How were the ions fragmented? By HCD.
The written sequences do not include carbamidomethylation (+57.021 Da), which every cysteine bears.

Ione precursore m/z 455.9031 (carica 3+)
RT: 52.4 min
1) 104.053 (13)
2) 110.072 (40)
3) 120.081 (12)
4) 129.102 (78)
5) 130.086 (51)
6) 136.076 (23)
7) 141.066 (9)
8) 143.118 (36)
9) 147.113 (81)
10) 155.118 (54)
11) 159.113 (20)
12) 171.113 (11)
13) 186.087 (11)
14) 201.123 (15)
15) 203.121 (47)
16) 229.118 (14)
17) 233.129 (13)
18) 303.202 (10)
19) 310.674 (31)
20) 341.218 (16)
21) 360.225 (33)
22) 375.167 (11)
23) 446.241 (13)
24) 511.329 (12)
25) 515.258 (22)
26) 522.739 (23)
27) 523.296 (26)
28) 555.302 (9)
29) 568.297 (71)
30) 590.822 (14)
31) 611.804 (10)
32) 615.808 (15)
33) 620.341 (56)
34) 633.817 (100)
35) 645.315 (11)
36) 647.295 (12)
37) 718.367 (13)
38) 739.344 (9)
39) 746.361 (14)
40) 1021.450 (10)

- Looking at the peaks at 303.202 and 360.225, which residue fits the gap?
  The distance between the peaks is 57.023, which fits the residue mass of glycine (G), 57.021.

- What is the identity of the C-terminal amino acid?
  Lysine, written K.

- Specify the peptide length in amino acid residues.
  13 residues long.

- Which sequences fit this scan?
  VMNRGSTPYGGVK
Chance of being right: 99%

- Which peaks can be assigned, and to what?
  104.053 is imm M | 129.102 is y1-H2O | 130.086 is y1-NH3 | 136.076 is imm Y | 147.113 is y1 | 203.121 is a2 | 303.202 is y3 | 310.674 is y6++ | 360.225 is y4 | 375.167 is int PYGG | 568.297 is y11++ | 620.341 is y6 | 633.817 is y12++ | 645.315 is b6 | 718.367 is a7 | 746.361 is b7